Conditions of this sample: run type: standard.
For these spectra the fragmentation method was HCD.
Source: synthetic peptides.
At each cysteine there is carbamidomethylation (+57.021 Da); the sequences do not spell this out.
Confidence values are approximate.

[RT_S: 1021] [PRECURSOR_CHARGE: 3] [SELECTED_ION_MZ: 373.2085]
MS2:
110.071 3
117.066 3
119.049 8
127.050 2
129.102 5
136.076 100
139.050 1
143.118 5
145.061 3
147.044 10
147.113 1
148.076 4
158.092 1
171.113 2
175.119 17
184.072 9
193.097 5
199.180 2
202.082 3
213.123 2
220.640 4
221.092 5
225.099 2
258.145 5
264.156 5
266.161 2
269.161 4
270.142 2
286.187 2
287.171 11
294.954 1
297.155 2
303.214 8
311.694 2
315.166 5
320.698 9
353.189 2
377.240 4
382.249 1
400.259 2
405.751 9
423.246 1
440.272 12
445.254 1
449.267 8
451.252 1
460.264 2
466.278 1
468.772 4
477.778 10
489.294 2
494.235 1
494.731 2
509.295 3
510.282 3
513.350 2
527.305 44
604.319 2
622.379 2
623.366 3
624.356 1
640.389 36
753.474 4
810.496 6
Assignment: YGSGLLSHKR (99%)
Mods: none
Chemical formula: C49H80N16O14
Precursor error: -0.3 ppm
Precursor neutral mass: 1116.604 Da
Fragment assignments: 175.119 y1 | 303.214 y2 | 440.272 y3 | 220.640 y3²⁺ | 527.305 y4 | 264.156 y4²⁺ | 640.389 y5 | 320.698 y5²⁺ | 753.474 y6 | 377.240 y6²⁺ | 810.496 y7 | 405.751 y7²⁺ | 449.267 y8²⁺ | 477.778 y9²⁺ | 221.092 b2 | 158.092 y1-NH3 | 286.187 y2-NH3 | 423.246 y3-NH3 | 509.295 y4-H2O | 510.282 y4-NH3 | 622.379 y5-H2O | 623.366 y5-NH3 | 311.694 y5-H2O²⁺ | 468.772 y9-H2O²⁺ | 193.097 a2 | 117.066 int GS-CO | 127.050 int GS-H2O | 143.118 int GL-CO | 145.061 int GS | 171.113 int GL | 184.072 int GSG-H2O | 202.082 int GSG | 225.099 int SH | 258.145 int SGL | 266.161 int HK | 315.166 int GSGL | 466.278 int LSHK | 110.071 imm(H) | 136.076 imm(Y)